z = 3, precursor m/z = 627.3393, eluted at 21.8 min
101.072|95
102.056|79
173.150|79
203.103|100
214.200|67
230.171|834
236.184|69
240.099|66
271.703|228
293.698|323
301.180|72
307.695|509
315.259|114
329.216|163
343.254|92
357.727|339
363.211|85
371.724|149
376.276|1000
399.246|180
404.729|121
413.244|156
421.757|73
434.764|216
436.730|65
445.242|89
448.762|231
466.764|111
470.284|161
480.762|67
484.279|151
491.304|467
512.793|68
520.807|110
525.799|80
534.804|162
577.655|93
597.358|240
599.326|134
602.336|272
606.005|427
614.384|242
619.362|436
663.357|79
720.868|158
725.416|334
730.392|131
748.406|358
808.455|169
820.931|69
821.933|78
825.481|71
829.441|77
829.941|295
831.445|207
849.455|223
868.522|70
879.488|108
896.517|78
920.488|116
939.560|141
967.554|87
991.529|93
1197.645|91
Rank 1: (tmt)-IRDQM(ox)AATEQDK(tmt)
Probability correct: 99%
Runners-up: none
Modifications: a TMT 6/10/11-plex tag on the N-terminus, oxidation on M5 and a TMT 6/10/11-plex tag on K12 | Mass error: +4.6 ppm | Share of listed intensity explained: 60% | Cleavages seen: 10 of 11 | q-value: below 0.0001 | Taxon: Mus musculus | Precursor neutral mass: 1878.996 Da | Order not fixed by the main ion series: R2-D3
Identified fragments: 101.07 (Imm-Q), 102.06 (Imm-E), 230.17 (tag ion), 301.18 (y3-H2O²⁺), 307.70 (b3²⁺), 315.26 (a1), 343.25 (b1), 363.21 (b4-NH3²⁺), 371.72 (b4²⁺), 376.28 (y1), 436.73 (b5-NH3²⁺), 445.24 (b5²⁺), 480.76 (b6²⁺), 491.30 (y2), 597.36 (b3-NH3), 602.34 (y3-NH3), 606.01 (precursor-CH4SO³⁺), 614.38 (b3), 619.36 (y3), 725.42 (b4-NH3), 730.39 (y4-H2O), 748.41 (y4), 825.48 (b5-CH4SO), 831.45 (y5-H2O), 849.46 (y5), 896.52 (b6-CH4SO), 920.49 (y6), 967.55 (b7-CH4SO), 991.53 (y7), 1197.65 (b9-CH4SO)

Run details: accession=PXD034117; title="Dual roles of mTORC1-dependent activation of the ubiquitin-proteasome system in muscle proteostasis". Taxon: Mus musculus. Proteomics of mouse muscle with chronic mTORC1 stimulation through muscle-specific Tsc1 deletion, with or without PKB/Akt stimulation, compared with controls. The study tests how mTORC1 drives ubiquitin-proteasome system stimulation and muscle atrophy. Proteolysis was carried out with trypsin. Tandem mass spectra were obtained on Q Exactive HF.